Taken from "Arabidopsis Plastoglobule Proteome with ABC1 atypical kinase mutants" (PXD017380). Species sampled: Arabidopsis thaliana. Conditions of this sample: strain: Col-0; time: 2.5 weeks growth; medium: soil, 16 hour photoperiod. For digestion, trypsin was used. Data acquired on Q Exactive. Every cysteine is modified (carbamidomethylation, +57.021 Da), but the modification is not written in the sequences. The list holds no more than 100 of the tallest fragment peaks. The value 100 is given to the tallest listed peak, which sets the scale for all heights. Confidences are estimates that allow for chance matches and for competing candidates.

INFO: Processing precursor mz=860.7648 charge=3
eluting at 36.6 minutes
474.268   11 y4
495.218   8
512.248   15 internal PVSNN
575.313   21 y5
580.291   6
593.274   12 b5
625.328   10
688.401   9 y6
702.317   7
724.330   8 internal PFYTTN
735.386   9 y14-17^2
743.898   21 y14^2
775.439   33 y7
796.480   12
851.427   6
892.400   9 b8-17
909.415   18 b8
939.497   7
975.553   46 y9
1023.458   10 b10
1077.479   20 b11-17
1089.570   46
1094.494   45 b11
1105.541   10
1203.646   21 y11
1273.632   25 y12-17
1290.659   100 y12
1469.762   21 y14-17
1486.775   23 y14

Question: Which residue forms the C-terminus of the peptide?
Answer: Arginine, written R.

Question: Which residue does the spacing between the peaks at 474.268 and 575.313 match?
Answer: The gap is 101.045, which matches threonine (T), residue mass 101.048.

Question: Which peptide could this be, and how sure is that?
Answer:
1) NAPFYTTNGGAPVSNNISSLTIGER (0.99)

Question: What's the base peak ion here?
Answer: mz=1290.659; ion=y12; description=the last 12 residues (SNNISSLTIGER), charge 1+